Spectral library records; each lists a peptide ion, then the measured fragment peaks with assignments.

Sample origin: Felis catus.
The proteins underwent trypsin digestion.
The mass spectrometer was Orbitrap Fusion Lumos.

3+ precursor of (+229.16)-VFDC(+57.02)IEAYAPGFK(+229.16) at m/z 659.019
102.055 72 immonium E
104.052 16
110.071 34
116.016 19
119.049 23
120.080 71 immonium F
133.042 20 immonium C(cam)
136.075 435 immonium Y
141.102 15 int. AP-CO
155.081 70 int. PG
159.091 12
169.097 12 int. AP
175.118 13
176.159 11
183.148 17
199.180 27
201.086 18 int. EA
207.112 40 int. AY-CO
209.139 14
211.144 13
227.175 42
230.170 192 whole tag
233.128 11
235.107 27 int. AY
243.133 39 int. IE
301.243 21 a1
304.683 23
313.243 13
329.191 13
329.238 55 b1
330.681 22
339.212 246 y4²⁺
345.195 12
364.220 12
374.731 13 y5²⁺
376.185 54
376.275 270 y1
387.223 83
399.173 13
409.724 16
418.730 43
432.727 80
447.312 82
473.254 16
473.328 34
475.343 25
476.306 49 b2
497.249 69
520.289 15
523.343 162 y2
530.348 23
571.854 12
578.351 59
580.364 377 y3
585.851 36
586.339 28
588.427 18
591.332 184 b3
597.961 11
608.359 41
620.396 18
632.284 15
645.387 13
657.375 21
676.416 22
677.417 999 y4
702.469 17
723.368 39 a4
725.419 21
728.412 14
732.405 15
748.454 122 y5
750.362 13
751.363 568 b4
772.455 17
773.362 17
773.439 14
783.388 12
785.433 12
797.339 15
836.451 46 a5
839.464 16
843.438 108
864.446 246 b5
895.466 23
911.515 33 y6
965.495 31 a6
974.479 53
982.552 20 y7
992.518 80
993.488 348 b6
1020.486 14
1036.529 36 a7
1046.512 15 b7-H2O
1064.525 418 b7
1073.547 31
1137.547 13
1199.597 20 a8
1227.587 69 b8
1298.623 36 b9
ID confidence: 99%

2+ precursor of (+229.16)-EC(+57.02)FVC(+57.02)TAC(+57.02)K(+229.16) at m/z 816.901
101.950 77
107.246 82
115.617 79
124.024 88
132.663 88
147.384 90
148.153 95
148.202 138
148.210 183
148.218 228
148.227 460
148.245 617
148.254 411
148.263 218
148.270 96
148.279 130
148.312 86
158.165 116
163.062 99
178.237 284
186.152 127
226.417 116
230.168 999 whole tag
269.433 116
331.216 185 a1
359.209 241 b1
376.276 217 y1
377.125 126
502.125 122
519.240 224 b2
536.303 206 y2
607.339 326 y3
634.729 141
638.313 308 a3
662.121 146
666.306 357 b3
671.573 125
708.386 194 y4
765.375 314 b4
868.415 416 y5
925.403 158 b5
946.503 192
967.480 210 y6
1026.454 251 b6
1051.367 146
1092.335 129
1266.833 138
1274.581 246 y8
1386.647 128
1475.656 456
1477.681 177
1478.647 316
ID confidence: 99%

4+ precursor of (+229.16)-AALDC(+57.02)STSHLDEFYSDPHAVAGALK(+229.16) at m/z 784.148
100.834 29
102.514 29
109.611 29
110.071 242 immonium H
120.080 64 immonium F
123.619 30
136.075 99 immonium Y
139.796 35
152.301 41
152.999 42
163.333 41
175.118 116
175.573 42
178.236 299
198.229 35
207.124 70 int. PH-CO
209.103 41 int. HA
222.112 41
228.492 43
230.170 231 whole tag
235.118 267 int. PH
242.541 51
248.180 247
288.489 46
301.207 63 b1
306.155 62 int. PHA
308.172 51 int. HAV
313.750 46
376.275 255 y1
398.699 99
473.326 72
476.261 53 int. PHAVA
489.357 85 y2
546.839 127 y9²⁺
560.397 104 y3
572.783 97
577.773 81 b9-H2O²⁺
586.780 120 b9²⁺
600.353 140 b4
617.417 356 y4
643.325 98 b10²⁺
671.425 97 y5-NH3
688.454 300 y5
700.836 268 b11²⁺
751.359 96
752.404 999
765.357 293 b12²⁺
778.710 76
787.522 269 y6
824.893 67
838.891 207 b13²⁺
858.559 192 y7
906.426 65
941.450 75
1012.446 137 b16-H2O²⁺
1021.451 313 b16²⁺
1035.494 179 b8
1051.985 85
1932.073 58
ID confidence: 99%

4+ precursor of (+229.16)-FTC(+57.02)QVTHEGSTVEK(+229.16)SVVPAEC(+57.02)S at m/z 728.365
102.055 87 immonium E
108.982 78
110.071 530 immonium H
112.001 81
115.576 95
133.043 285 immonium C(cam)
133.817 96
141.102 216
141.990 91
155.679 99
169.097 285
176.159 138
178.236 767
180.866 129
184.276 111
187.578 108
206.388 117
230.170 817 whole tag
248.071 175 y2-H2O
248.181 321
259.901 134
266.080 158 y2
298.140 340 int. PAE
304.273 134
322.187 430
324.168 122
331.219 287
347.508 159
376.276 415
454.375 123
458.171 225 int. PAEC(+57.02)
473.328 195
478.288 232 b2
501.330 153
505.300 139
521.208 138
543.273 178 b7-H2O²⁺
552.281 187 b7²⁺
563.212 538 y5
616.800 438 b8²⁺
634.335 181
645.311 163 b9²⁺
672.969 149
673.813 149
675.427 168
682.692 183
688.694 420
697.406 179
701.403 140
706.911 175
708.038 211
711.366 322
717.371 365 y11²⁺
730.342 219 b11-H2O²⁺
730.849 223 b11-NH3²⁺
741.395 348
744.396 269
744.724 652
750.394 308 b16³⁺
750.728 630 b16³⁺ iso1
766.376 267 b4
774.423 206
783.751 999
831.817 150
842.526 172
865.439 234 b5
966.494 341 b6
978.544 357
978.777 159
1061.577 186
1125.091 174 b16²⁺
1135.567 350
1299.701 278
1302.635 172
1733.871 157
ID confidence: 99%

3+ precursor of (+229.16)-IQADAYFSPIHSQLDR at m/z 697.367
104.661 14
106.235 12
109.338 13
110.071 100 immonium H
117.902 13
120.081 199 immonium F
122.024 14
136.072 12
136.076 143 immonium Y
141.782 16
153.313 17
158.675 18
161.872 15
163.028 17
164.741 18
167.636 19
175.119 69 y1
178.239 70
182.465 18
183.149 27
185.632 18
199.107 40
227.102 93
230.170 252 whole tag
245.829 21
248.180 39
274.187 20
301.242 26
315.261 26 a1
329.238 45
343.254 51 b1
358.230 39
359.215 22
369.188 46 y6-H2O²⁺
370.264 21
374.170 22
376.276 177
378.193 106 y6²⁺
414.255 81
416.272 24
446.998 22
450.356 23
463.309 64
471.314 33 b2
471.428 21
473.257 84
483.262 56 y8²⁺
497.171 20
504.336 70
508.805 21
526.774 40 y9²⁺
550.319 23
562.377 39
577.396 25
578.314 71
586.340 33
602.256 27
615.485 24
616.389 54
618.322 113 y5
643.926 999
657.377 188 b4
665.369 58
665.423 44
668.414 111
671.466 104
680.435 253
688.423 146
728.414 308 b5
731.462 31
733.410 39
737.945 31
755.381 134 y6
761.374 27
802.471 83
808.514 34
825.822 23
832.481 58
851.428 41 y7-NH3
859.006 26
863.488 23 a6
868.462 51 y7
891.477 235 b6
908.455 45
921.599 62
931.542 56
958.613 55
962.588 134
965.515 203 y8
1036.629 41
1038.545 41 b7
1052.547 83 y9
1055.520 27
1065.739 28
1125.576 51 b8
1130.716 52
1132.734 40
1199.610 38 y10
1236.707 91
1239.720 85
ID confidence: 99%

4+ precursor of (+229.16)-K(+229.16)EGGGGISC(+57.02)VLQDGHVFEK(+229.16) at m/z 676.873
101.244 14
105.722 17
110.071 194 immonium H
111.879 18
113.577 18
114.681 16
115.623 16
120.080 78 immonium F
133.042 30 immonium C(cam)
135.242 19
159.091 47
159.660 22
175.118 33
178.239 81
183.611 21
195.087 54 int. GH
205.459 22
230.169 155 whole tag
244.092 23 int. QD
248.180 102
278.021 28
313.206 28
376.274 363 y1
384.150 49
402.182 109
459.603 27
462.169 27
472.778 44 b6²⁺
475.343 42
483.733 35
505.317 84 y2
529.319 31 b7²⁺
562.638 29
571.360 33
572.837 54 b8²⁺
583.970 89
584.271 28
589.384 53
595.286 34
607.347 73
607.649 50
608.320 32
613.076 33
638.855 85
642.676 160
643.292 57
643.852 32 b9-H2O²⁺
644.883 999
645.081 28
645.402 51
645.412 38
652.010 91 b15³⁺
652.383 308 y3
652.851 248 b9²⁺
656.881 66
661.678 41
663.339 33
685.031 46 b16³⁺
687.389 38
688.387 75
702.385 232 b10²⁺
710.880 43
751.451 191 y4
758.927 134 b11²⁺
773.051 33
777.067 64 b18³⁺
785.407 30
793.470 52
822.955 136 b12²⁺
849.783 35
850.115 85
850.785 51
880.467 111 b13²⁺
899.973 38 b14-H2O²⁺
908.980 148 b14²⁺
913.492 59
945.525 37 y6
977.485 33
1132.632 44
1196.612 37
1515.877 37
ID confidence: 99%